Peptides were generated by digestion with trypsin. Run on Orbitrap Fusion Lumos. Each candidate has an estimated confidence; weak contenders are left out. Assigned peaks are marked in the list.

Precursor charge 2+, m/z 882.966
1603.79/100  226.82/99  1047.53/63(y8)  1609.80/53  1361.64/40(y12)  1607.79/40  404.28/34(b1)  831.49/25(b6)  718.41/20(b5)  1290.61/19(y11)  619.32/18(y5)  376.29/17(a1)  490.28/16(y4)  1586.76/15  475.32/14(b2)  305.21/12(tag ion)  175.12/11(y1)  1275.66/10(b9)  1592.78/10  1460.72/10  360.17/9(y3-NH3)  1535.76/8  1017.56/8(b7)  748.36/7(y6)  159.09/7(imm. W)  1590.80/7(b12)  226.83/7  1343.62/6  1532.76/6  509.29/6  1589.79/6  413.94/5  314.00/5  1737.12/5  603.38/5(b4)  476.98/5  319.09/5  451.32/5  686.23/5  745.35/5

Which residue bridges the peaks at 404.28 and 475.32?
Measured gap 71.04 versus residue mass 71.04: a match to alanine (A).

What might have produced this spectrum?
(+304.21)-VAGADLWEELMAR
Match probability: 99%

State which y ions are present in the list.
y1, y4, y5, y6, y8, y11 and y12.

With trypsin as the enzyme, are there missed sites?
Missed sites: 0.

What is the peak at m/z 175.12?
The peak at m/z 175.12 belongs to y1, i.e. the last residue (R), charge 1+.